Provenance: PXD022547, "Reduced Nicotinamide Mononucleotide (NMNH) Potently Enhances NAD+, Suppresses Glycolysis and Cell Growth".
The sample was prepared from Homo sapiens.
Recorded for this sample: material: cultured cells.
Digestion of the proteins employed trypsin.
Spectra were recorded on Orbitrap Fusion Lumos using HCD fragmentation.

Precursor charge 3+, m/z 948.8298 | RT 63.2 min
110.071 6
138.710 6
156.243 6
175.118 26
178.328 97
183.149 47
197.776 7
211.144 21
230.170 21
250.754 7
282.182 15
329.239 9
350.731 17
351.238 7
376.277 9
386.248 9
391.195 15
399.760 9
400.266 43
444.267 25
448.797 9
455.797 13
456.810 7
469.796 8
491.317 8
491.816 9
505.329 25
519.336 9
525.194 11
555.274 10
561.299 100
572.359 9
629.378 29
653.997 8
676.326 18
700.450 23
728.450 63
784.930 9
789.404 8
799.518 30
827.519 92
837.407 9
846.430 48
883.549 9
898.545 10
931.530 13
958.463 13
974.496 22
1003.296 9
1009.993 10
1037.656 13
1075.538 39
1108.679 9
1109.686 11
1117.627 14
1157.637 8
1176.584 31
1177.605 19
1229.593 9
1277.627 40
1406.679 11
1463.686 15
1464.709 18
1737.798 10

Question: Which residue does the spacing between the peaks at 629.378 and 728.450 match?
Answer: Gap 99.072: valine (V), residue mass 99.068.

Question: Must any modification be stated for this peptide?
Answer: Yes: a TMT 6/10/11-plex tag on K3.

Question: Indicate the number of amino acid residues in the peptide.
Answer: The peptide is 26 residues long.

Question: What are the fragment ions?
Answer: y1 +R (175.12), y3 +SE (391.20), y5 +GL (561.30), y6 +D (676.33), y7 +L (789.40), y8 +G (846.43), y9 +Q (974.50), y10 +T (1075.54), y11 +T (1176.58), y12 +T (1277.63), y13 +E (1406.68), y14 +G (1463.69), b3 +VDK(+229.16) (572.36), b4 +G (629.38), b5 +V (728.45), b6 +V (827.52), b8 +PL (1037.66), b8^2 (519.34), b9 +A (1108.68), a5 (700.45), a6 (799.52), internal PL-CO (183.15), internal PL (211.14), internal PLA (282.18), internal PLAGTD (555.27), intact tag (230.17), b9 13C (1109.69)

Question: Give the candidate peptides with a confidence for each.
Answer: VDK(+229.16)GVVPLAGTDGETTTQGLDGLSER
Estimated probability: 99%

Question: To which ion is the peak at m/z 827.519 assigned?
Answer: m/z 827.519, ion b6, the first 6 residues (VDKGVV), charge 1+.